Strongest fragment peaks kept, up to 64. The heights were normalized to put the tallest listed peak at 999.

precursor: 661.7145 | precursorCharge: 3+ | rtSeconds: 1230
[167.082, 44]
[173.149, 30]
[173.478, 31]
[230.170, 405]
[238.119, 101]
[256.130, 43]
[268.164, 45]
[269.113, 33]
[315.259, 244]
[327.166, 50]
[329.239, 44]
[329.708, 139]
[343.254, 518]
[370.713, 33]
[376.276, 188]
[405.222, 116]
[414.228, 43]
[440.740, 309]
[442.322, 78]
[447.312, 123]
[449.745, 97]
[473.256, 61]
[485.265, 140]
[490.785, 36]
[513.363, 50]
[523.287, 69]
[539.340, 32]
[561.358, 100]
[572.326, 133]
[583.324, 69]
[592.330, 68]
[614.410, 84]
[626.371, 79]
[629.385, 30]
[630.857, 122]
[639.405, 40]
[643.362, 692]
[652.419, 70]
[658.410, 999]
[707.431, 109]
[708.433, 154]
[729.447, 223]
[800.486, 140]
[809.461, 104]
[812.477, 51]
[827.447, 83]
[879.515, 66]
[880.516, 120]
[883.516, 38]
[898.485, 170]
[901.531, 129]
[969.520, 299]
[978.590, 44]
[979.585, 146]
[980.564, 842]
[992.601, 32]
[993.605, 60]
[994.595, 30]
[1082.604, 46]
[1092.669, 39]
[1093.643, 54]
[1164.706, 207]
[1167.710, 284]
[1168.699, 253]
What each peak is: 230.170 = cleaved tag | 238.119 = int APS-H2O | 256.130 = int APS | 268.164 = int VAP | 327.166 = int APSA | 329.708 = y4 2+ | 376.276 = y1 | 447.312 = y2 | 473.256 = b3 | 561.358 = y3 | 572.326 = b4 | 643.362 = b5 | 658.410 = y4 | 729.447 = y5 | 800.486 = y6 | 827.447 = b7 | 883.516 = y7-H2O | 898.485 = b8 | 901.531 = y7 | 969.520 = b9 | 1082.604 = b10
Top candidate: (tmt)-GADVAPSAALTAAPNAK(tmt) (secure)
Precursor error: +0.7 ppm; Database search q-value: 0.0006; Observed mass: 1982.122 Da; Termini: one end was not made by the enzyme; Order not shown by the fragments: G1-D3, P6-S7

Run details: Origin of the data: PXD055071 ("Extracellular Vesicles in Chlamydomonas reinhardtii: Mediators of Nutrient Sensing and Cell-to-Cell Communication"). Biological source: Chlamydomonas reinhardtii. Conditions of this sample: material: extracellular vesicles from culture medium. Proteins were digested with trypsin. The mass spectrometer used was Orbitrap Fusion, with HCD as the fragmentation method.